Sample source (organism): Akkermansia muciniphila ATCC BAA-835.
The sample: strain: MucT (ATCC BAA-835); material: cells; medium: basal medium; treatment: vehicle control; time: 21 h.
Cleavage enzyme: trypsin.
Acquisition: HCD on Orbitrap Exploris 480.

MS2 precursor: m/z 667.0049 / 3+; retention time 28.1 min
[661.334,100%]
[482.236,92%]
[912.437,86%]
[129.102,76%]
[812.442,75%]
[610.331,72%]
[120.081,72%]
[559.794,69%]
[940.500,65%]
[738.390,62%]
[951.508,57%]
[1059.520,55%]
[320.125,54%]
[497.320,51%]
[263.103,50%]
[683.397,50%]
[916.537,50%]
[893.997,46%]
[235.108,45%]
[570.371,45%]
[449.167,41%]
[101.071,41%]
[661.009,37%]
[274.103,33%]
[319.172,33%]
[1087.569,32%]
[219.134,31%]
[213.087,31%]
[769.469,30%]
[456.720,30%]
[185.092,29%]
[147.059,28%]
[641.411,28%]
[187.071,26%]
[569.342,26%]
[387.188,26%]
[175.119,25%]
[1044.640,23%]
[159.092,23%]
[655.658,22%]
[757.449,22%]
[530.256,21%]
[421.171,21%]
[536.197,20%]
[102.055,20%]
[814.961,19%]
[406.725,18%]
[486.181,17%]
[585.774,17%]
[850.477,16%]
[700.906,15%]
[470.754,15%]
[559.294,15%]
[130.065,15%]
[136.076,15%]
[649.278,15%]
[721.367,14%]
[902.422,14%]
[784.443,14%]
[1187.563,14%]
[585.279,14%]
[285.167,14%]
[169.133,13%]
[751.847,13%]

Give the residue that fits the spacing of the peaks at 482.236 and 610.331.
Difference 128.095, in line with lysine (K) (residue mass 128.095).

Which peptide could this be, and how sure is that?
- QRLVWEQFC[Propionamide]QKYSGR (prob. 0.90)

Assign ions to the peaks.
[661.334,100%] precursor-NH3 3+
[482.236,92%] y4
[912.437,86%] y7
[129.102,76%] none
[812.442,75%] b6
[610.331,72%] y5
[120.081,72%] imm F
[559.794,69%] none
[940.500,65%] b7
[738.390,62%] y6
[951.508,57%] none
[1059.520,55%] none
[320.125,54%] none
[497.320,51%] b4
[263.103,50%] none
[683.397,50%] b5
[916.537,50%] none
[893.997,46%] none
[235.108,45%] none
[570.371,45%] none
[449.167,41%] none
[101.071,41%] a1
[661.009,37%] none
[274.103,33%] none
[319.172,33%] y3
[1087.569,32%] b8
[219.134,31%] none
[213.087,31%] none
[769.469,30%] none
[456.720,30%] y7 2+
[185.092,29%] none
[147.059,28%] none
[641.411,28%] none
[187.071,26%] none
[569.342,26%] none
[387.188,26%] none
[175.119,25%] y1
[1044.640,23%] none
[159.092,23%] imm W
[655.658,22%] none
[757.449,22%] none
[530.256,21%] y8 2+
[421.171,21%] none
[536.197,20%] none
[102.055,20%] imm E
[814.961,19%] none
[406.725,18%] b6 2+
[486.181,17%] none
[585.774,17%] y9-NH3 2+
[850.477,16%] none
[700.906,15%] none
[470.754,15%] b7 2+
[559.294,15%] none
[130.065,15%] none
[136.076,15%] imm Y
[649.278,15%] none
[721.367,14%] y6-NH3
[902.422,14%] none
[784.443,14%] a6
[1187.563,14%] y9
[585.279,14%] y9-H2O 2+
[285.167,14%] b2
[169.133,13%] none
[751.847,13%] y11 2+

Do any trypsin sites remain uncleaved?
Missed after R2 and K11; count 2.